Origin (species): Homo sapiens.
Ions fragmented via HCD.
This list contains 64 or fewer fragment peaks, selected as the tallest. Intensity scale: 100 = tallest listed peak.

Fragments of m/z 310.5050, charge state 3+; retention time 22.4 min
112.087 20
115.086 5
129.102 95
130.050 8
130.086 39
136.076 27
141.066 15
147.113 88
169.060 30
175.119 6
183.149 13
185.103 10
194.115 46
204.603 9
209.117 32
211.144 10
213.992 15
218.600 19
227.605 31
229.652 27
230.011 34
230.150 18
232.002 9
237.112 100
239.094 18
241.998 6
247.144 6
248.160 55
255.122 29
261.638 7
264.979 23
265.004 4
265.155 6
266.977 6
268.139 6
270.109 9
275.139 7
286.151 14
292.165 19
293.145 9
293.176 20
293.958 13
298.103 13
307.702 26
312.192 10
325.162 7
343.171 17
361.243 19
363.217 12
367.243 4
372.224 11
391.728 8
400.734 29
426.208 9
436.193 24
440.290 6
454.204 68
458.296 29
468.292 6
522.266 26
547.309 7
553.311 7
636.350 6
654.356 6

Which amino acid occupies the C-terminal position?
Lysine (K)

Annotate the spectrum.
m/z 112.087: Imm-R-NH3
m/z 129.102: y1-H2O
m/z 130.086: y1-NH3
m/z 147.113: y1
m/z 169.060: b2-H2O
m/z 227.605: b4-H2O 2+
m/z 229.652: y4 2+
m/z 230.150: y2-H2O
m/z 248.160: y2
m/z 298.103: b3-H2O
m/z 307.702: y5 2+
m/z 312.192: PLT internal
m/z 325.162: GER-H2O internal
m/z 343.171: GER internal
m/z 361.243: y3
m/z 363.217: y6-H2O 2+
m/z 367.243: RPL internal
m/z 372.224: y6 2+
m/z 391.728: y7-H2O 2+
m/z 400.734: y7 2+
m/z 440.290: y4-H2O
m/z 454.204: b4-H2O
m/z 458.296: y4
m/z 468.292: RPLT internal

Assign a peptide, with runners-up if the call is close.
1. EGERPLTK: 99%